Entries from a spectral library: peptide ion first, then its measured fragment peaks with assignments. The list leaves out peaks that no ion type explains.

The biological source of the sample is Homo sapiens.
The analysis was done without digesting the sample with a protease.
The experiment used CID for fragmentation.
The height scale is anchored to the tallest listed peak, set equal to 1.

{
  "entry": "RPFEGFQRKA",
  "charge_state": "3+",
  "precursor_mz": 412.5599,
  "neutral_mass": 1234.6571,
  "mz": [254.161,325.193,353.704,374.250,401.226,406.556,406.885,491.761,502.309,509.765,530.272,540.284,573.814,587.294],
  "intensity": [0.26,0.15,1.00,0.14,0.28,0.32,0.48,0.12,0.44,0.20,0.48,0.17,0.20,0.54],
  "annotation": ["b2","y5++","y6++","y3","b3","prec-H2O+++","prec-NH3+++","y8++","y4","b8++","b4","y9++","b9++","b5"]
}
Certainty: confident, 99%